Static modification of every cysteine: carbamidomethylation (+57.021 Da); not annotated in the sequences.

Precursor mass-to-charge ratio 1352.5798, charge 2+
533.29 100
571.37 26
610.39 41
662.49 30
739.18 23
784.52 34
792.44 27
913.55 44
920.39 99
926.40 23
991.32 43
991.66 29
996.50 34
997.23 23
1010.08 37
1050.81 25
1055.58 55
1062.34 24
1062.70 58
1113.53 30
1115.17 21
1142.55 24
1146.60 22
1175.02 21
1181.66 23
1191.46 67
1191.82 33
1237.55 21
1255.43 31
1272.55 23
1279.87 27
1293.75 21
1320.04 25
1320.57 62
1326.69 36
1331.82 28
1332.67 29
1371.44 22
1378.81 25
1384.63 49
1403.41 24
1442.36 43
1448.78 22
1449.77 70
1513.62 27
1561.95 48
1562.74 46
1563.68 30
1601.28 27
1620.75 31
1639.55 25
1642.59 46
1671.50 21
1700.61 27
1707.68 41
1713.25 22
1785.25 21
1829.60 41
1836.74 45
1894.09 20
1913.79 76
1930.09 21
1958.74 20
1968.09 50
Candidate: AAAEPAVEEEEEEEEAAEEEPAAFK (prob. 0.99)
Calculated monoisotopic mass: 2703.1559 Da
Error: -4.0 ppm
Backbone bonds with an ion: 14 of 24
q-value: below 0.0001
Protein: Uncharacterized protein (AB1Y20_006408, A0AB34J4F5)
Protein positions: 79-103
Taxon: Prymnesium parvum
Observed mass: 2703.145 Da
Residues the ladder does not order: A1-E4, P5-V7, P21-K25
Marked peaks: 533.29 = y5 | 662.49 = y6 | 920.39 = y8 | 991.32 = y9 | 1062.70 = y10 | 1191.46 = y11 | 1320.57 = y12 | 1449.77 = y13 | 1707.68 = y15 | 1836.74 = y16 | 1181.66 = y21++ | 610.39 = b7 | 739.18 = b8 | 997.23 = b10 | 1255.43 = b12 | 1384.63 = b13 | 1513.62 = b14 | 1642.59 = b15 | 1913.79 = b18 | 1272.55 = y23-H2O++ | 1237.55 = b12-H2O

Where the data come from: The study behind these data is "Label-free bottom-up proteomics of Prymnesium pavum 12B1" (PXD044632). Species of origin: Prymnesium parvum. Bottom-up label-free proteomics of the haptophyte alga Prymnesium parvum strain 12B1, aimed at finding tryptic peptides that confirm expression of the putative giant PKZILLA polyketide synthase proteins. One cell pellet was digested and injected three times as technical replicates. Sample details: strain: 12B1; material: lyophilized cell pellet; extract: tryptic peptides (urea/SDS lysate). Protease for the digest: trypsin. For these measurements the instrument was Orbitrap Fusion and fragmentation was done by CID. Fragments were measured at unit resolution, so match them within 0.5 m/z.